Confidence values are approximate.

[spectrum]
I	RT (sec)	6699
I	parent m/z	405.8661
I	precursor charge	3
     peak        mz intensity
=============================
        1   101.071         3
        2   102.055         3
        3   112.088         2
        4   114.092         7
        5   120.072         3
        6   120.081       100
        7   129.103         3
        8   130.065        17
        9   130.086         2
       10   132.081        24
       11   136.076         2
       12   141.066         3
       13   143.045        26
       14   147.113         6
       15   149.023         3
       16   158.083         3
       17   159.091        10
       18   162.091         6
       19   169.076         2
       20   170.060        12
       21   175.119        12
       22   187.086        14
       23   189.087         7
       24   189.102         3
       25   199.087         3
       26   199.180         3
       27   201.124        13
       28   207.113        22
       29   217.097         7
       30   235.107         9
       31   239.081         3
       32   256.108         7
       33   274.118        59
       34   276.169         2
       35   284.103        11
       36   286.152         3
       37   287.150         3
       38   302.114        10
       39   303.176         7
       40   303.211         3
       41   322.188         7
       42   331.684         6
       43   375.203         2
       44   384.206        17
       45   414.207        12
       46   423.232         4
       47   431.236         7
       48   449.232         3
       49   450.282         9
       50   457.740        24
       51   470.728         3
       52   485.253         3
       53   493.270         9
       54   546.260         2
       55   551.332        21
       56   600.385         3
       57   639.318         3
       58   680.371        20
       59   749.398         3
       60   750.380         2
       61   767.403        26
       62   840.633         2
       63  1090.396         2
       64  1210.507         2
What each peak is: 102.055 -> imm(E); 112.088 -> imm(R-NH3); 120.081 -> imm(F); 129.103 -> y1-H2O; 130.086 -> y1-NH3; 147.113 -> y1; 159.091 -> imm(W); 207.113 -> int(FS-CO); 217.097 -> int(FS-H2O); 235.107 -> int(FS); 274.118 -> a2; 276.169 -> y4²⁺; 284.103 -> b2-H2O; 302.114 -> b2; 303.211 -> y2; 331.684 -> y5-H2O²⁺; 375.203 -> y6-H2O²⁺; 384.206 -> y6²⁺; 450.282 -> y3; 457.740 -> y7²⁺; 551.332 -> y4; 680.371 -> y5; 749.398 -> y6-H2O; 750.380 -> y6-NH3; 767.403 -> y6
Top hit: DWFSETFRK (confident, 99%)
Modifications: none
Molecular formula: C57H78N14O16
Calculated mass: 1214.5720 Da
Error: +3.7 ppm
Matched intensity: 60%
Measured neutral mass: 1214.576 Da

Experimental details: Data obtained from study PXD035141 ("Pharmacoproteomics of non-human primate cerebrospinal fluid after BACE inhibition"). The sample under study is from Macaca mulatta. The sample: material: cerebrospinal fluid. Peptides were generated by digestion with trypsin. Run on Q Exactive, fragmented with HCD.